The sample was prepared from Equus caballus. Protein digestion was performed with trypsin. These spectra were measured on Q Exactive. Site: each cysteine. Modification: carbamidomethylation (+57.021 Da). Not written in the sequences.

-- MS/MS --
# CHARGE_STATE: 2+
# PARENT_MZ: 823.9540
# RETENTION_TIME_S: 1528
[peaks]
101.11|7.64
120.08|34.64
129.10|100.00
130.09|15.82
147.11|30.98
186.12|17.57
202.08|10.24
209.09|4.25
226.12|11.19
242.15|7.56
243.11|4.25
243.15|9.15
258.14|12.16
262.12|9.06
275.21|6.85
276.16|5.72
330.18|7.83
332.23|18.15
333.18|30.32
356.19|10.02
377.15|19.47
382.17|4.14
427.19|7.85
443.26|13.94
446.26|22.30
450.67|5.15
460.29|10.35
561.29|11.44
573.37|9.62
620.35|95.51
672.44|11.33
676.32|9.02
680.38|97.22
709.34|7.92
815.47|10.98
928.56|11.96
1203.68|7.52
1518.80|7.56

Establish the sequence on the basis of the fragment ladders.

Precursor record: m/z 823.9540 | charge 2+ | neutral mass 1645.893 Da.

y ladder, read from the C-terminal end, beginning with water plus a proton (19.018):
y1 147.11: +128.09 = K
y2 275.21: +128.10 = K
y3 332.23: +57.02 = G
y4 460.29: +128.06 = Q
y5 573.37: +113.08 = L/I
y7 815.47: +242.10 = a mass that would fit N + Q
y8 928.56: +113.09 = L/I
y10 1203.68: +275.12 = a mass that would fit F + Q, or K + M(+15.99)
y? 1518.80: +315.12 = a mass that would fit E + W
Going from the last y ion to the whole peptide (MH+): 128.10 = K

From the N-terminus, the b series, with one proton (1.007) as its origin:
b2 243.15: +242.14 = a mass that would fit E + L/I, or K + N
b3 330.18: +87.03 = S

The complement of y 1518.80 lies 114.04 from b 243.15: N
The complement of y 1203.68 lies 114.05 from b 330.18: N

Combined: KNSN{275.12}L{242.10}LQGKK. These steps give only the mass of each gap. L stands for leucine or isoleucine, which have the same mass.

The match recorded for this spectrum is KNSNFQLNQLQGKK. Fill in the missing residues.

275.12 = FQ (calculated 275.127)
242.10 = NQ (calculated 242.102)
The whole peptide comes to 1645.890 Da, against 1645.893 measured.

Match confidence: 0.99
Labelled peaks:
| m/z | ion |
|---|---|
| 147.11 | y1+ |
| 275.21 | y2+ |
| 332.23 | y3+ |
| 460.29 | y4+ |
| 573.37 | y5+ |
| 815.47 | y7+ |
| 928.56 | y8+ |
| 1203.68 | y10+ |
| 1518.80 | y13+ |
| 243.15 | b2+ |
| 330.18 | b3+ |
| 129.10 | y1-H2O+ |
| 130.09 | y1-NH3+ |
| 443.26 | y4-NH3+ |
| 226.12 | b2-NH3+ |
| 427.19 | b4-NH3+ |
| 101.11 | a1+ |
| 356.19 | internal-QLN |
| 120.08 | immonium F |